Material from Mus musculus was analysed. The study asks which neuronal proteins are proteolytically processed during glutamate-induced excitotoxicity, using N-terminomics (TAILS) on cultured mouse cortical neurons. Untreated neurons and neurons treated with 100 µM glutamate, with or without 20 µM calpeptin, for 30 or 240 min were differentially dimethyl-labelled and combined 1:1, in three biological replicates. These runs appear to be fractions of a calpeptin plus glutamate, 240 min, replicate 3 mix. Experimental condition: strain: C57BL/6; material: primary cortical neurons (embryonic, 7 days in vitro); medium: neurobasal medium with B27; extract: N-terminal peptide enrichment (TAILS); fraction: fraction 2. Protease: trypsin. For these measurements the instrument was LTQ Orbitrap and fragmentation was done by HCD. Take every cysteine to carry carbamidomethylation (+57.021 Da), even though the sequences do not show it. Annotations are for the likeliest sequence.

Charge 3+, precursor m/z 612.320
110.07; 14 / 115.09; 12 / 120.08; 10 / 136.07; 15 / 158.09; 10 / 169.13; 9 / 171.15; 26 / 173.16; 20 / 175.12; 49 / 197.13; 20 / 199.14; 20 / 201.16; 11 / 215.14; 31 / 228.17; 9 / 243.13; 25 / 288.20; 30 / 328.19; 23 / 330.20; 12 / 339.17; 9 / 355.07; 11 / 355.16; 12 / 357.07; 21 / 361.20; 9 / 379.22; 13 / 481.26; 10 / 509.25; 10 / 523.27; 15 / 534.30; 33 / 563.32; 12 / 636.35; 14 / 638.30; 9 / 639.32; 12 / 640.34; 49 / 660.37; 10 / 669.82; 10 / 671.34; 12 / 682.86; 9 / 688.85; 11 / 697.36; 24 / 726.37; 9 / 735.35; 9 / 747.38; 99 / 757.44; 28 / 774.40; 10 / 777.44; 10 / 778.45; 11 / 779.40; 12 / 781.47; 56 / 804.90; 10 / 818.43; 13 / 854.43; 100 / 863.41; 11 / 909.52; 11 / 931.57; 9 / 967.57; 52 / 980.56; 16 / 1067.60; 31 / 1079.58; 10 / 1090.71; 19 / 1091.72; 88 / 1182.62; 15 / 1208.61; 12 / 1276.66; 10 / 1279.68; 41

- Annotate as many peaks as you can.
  {"854.43": "y15++", "747.38": "y13++", "175.12": "y1", "288.20": "y2", "636.35": "y6", "1208.61": "y11", "804.90": "y14++", "158.09": "y1-NH3", "120.08": "imm(F)", "1079.58": "y10", "682.86": "y12++"}

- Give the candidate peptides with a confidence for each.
  [Dimethyl]-VVDEREQMAISGGFIR - 90%

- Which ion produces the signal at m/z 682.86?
  m/z 682.86 is due to y12++, that is, the last 12 residues (REQMAISGGFIR), charge 2+.

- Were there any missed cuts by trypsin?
  1, located after R5.

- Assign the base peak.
  Peak at m/z 854.43, assigned y15++: the last 15 residues (VDEREQMAISGGFIR), charge 2+.

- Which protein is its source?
  Synaptosomal-associated protein 25 (Snap25, P60879), residues 120 to 135.